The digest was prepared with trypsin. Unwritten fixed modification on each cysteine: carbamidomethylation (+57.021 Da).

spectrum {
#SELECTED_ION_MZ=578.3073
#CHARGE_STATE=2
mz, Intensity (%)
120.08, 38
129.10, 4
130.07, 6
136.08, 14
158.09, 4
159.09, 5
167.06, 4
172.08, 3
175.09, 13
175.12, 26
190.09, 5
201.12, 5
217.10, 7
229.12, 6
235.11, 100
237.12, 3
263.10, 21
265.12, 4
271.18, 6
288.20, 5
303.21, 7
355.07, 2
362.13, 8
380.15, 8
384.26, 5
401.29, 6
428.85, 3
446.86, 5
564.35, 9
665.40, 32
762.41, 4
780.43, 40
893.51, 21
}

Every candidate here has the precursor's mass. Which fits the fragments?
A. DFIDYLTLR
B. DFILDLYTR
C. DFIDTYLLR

It is C, DFIDTYLLR.

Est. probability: 99%
Identified fragments: 235.11 (a2), 780.43 (y6), 120.08 (immonium F), 665.40 (y5), 175.12 (y1), 263.10 (b2), 893.51 (y7), 136.08 (immonium Y), 564.35 (y4), 380.15 (int(DTY)), 362.13 (int(DTY-H2O)), 229.12 (int(ID)), 401.29 (y3), 271.18 (y2-NH3), 201.12 (int(ID-CO)), 288.20 (y2), 384.26 (y3-NH3), 762.41 (y6-H2O), 158.09 (y1-NH3), 265.12 (int(TY)), 237.12 (int(TY-CO))